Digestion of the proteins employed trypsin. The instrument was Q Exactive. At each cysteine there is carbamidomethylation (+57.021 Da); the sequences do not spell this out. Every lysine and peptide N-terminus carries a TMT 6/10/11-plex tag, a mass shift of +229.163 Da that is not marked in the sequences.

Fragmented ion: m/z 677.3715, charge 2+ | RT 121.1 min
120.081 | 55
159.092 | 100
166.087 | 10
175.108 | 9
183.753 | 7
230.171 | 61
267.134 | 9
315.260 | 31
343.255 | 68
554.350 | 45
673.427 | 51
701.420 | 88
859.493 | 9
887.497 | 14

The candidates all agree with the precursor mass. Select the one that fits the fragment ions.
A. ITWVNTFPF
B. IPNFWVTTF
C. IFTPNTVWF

The answer is B. A count of matched b and y ions gives 2 for A, 6 for B and 2 for C.

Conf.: 99%
Peak identities: 120.081 -> imm F | 159.092 -> imm W | 166.087 -> y1 | 230.171 -> intact tag | 267.134 -> y2 | 315.260 -> a1 | 343.255 -> b1 | 554.350 -> b3 | 673.427 -> a4 | 701.420 -> b4 | 887.497 -> b5